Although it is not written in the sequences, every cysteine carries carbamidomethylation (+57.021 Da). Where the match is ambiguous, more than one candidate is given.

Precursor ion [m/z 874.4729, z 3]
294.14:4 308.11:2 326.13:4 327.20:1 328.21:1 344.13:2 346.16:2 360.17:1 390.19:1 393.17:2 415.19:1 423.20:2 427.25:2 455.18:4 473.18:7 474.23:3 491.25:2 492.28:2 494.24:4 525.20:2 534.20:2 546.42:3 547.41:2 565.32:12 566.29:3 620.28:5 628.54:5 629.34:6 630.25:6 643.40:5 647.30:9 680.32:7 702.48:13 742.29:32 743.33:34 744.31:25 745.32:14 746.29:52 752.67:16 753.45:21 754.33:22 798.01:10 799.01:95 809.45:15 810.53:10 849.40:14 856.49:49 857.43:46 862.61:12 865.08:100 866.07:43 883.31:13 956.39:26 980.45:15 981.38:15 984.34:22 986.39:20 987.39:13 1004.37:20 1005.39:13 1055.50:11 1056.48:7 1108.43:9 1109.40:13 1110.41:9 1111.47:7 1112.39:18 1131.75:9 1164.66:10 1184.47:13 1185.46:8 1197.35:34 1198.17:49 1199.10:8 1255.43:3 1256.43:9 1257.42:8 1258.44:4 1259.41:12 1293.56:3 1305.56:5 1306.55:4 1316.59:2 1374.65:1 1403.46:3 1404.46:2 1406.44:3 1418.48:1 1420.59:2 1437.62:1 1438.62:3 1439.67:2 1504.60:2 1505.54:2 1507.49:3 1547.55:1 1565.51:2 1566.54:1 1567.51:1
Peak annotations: 294.14 [y2 +IR(+6)], 423.20 [y3 +E], 494.24 [y4 +A], 565.32 [y5 +A], 680.32 [y6 +D], 809.45 [y7 +E], 956.39 [y8 +F], 1055.50 [y9 +V], 1184.47 [y10 +E], 1316.59 [y11 +K(+4)], 1197.35 [y20²⁺], 799.01 [y20³⁺], 620.28 [b5], 1305.56 [b11], 1164.66 [b20²⁺], 308.11 [b3-NH3], 702.48 [b6-NH3], 566.29 [y5 iso1], 810.53 [y7 iso1], 1056.48 [y9 iso1], 1185.46 [y10 iso1], 1306.55 [b11 iso1]
Top hit: NLPYK(+4)VTQDELK(+4)EVFEDAAEIR(+6)
Assignment confidence: very likely
PTMs: a SILAC label on K5, a SILAC label on K12 and a heavy SILAC label on R22
Intensity explained: 25%
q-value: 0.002
Source protein: Nucleolin (NCL, P19338)
Residues: 399-420
Precursor neutral mass: 2620.397 Da
Order not fixed by the main ion series: N1-L2, P3-K5, V6-L11, I21-R22

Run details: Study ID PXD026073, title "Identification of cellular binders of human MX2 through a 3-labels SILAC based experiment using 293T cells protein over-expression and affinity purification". This sample is of Homo sapiens origin. Sample details: strain: 293T; material: cell lysate; extract: streptavidin affinity purification. The peptides come from proteins digested with trypsin. The mass spectrometer was LTQ Orbitrap Velos. MS2 resolution: low (0.5 m/z tolerance).